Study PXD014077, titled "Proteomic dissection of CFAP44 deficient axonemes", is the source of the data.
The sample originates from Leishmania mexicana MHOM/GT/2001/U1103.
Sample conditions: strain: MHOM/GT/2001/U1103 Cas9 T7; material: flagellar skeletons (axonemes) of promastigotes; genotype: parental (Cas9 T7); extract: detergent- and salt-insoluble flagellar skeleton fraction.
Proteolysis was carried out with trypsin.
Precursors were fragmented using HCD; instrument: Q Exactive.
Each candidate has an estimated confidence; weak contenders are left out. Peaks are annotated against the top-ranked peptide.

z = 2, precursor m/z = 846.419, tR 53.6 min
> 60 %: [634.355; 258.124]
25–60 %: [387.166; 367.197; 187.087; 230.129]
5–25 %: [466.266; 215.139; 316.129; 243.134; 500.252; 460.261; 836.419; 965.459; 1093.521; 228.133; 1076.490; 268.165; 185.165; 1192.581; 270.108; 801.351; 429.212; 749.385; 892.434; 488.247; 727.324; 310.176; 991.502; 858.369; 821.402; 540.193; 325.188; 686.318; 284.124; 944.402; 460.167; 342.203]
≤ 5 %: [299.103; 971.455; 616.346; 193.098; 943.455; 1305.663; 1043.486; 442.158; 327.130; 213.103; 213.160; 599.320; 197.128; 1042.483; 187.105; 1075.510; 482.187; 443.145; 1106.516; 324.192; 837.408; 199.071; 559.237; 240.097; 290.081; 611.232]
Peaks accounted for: y2 (310.18) | y3 (367.20) | y4 (466.27) | y6 (634.36) | y7 (749.39) | y8 (836.42) | y9 (965.46) | y10 (1093.52) | y11 (1192.58) | y12 (1305.66) | b2 (258.12) | b3 (387.17) | b4 (500.25) | b5 (599.32) | b8 (943.46) | y10-H2O (1075.51) | y10-NH3 (1076.49) | a2 (230.13) | parent-H2O^2+ (837.41) | int LV-CO (185.17) | int LV (213.16) | int EL-CO (215.14) | int VQ (228.13) | int EL (243.13) | int PAV (268.17) | int DPA (284.12) | int WE (316.13) | int ELV-H2O (324.19) | int PAVG (325.19) | int ELV (342.20) | int WEL (429.21) | int QESD (460.17)
Top hit: AWELVQESDPAVGYK (confidence 99%)
PTMs: none; Molecular formula: C77H114N18O25; Monoisotopic mass: 1690.8203 Da; Intensity explained: 75%; Cleavages seen: 11 of 14; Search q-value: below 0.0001; Protein match: Uncharacterized protein (LMXM_04_0550, E9AK37); Location: 1487-1501; Precursor neutral mass: 1690.823 Da